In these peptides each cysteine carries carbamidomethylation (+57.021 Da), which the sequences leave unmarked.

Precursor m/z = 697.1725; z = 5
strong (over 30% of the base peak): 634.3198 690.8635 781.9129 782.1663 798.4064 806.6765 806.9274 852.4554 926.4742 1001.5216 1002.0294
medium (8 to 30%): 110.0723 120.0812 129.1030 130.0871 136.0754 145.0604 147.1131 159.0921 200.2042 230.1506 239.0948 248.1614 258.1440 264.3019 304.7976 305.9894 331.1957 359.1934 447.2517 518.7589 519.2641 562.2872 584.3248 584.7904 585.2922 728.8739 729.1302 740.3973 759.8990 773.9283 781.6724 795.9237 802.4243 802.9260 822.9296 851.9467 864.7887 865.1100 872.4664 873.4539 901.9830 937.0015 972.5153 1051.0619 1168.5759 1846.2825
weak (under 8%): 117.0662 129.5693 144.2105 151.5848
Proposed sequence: SGLTPLHLAAQEDRVNVAEVLVNQGAHVDAQTK at M+1 [90%]
PTMs: none
Monoisotopic mass: 3479.8121 Da
Bond coverage: 15 of 32
Organism: Homo sapiens
Stretches of unproven order: S1-G2, P5-N16, V17-A18, N23-Q24, G25-A26, H27-V28, A30-Q31
Assigned peaks: {"147.1131": "y1", "248.1614": "y2", "447.2517": "y4", "562.2872": "y5", "798.4064": "y7", "926.4742": "y9", "1168.5759": "y11", "584.7904": "y11(2+)", "634.3198": "y12(2+)", "690.8635": "y13(2+)", "740.3973": "y14(2+)", "145.0604": "b2", "258.1440": "b3", "359.1934": "b4", "851.9467": "b16(2+)", "937.0015": "b18(2+)", "1001.5216": "b19(2+)", "1051.0619": "b20(2+)", "852.4554": "b24(3+)", "129.1030": "y1-H2O", "130.0871": "y1-NH3", "518.7589": "y10-H2O(2+)", "519.2641": "y10-NH3(2+)", "795.9237": "y15-H2O(2+)", "117.0662": "a2", "230.1506": "a3", "331.1957": "a4", "110.0723": "imm. H", "585.2922": "y11(2+) isotope", "1002.0294": "b19(2+) isotope"}

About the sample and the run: The sample derives from Homo sapiens. Enzyme: trypsin. Fragmentation method: HCD.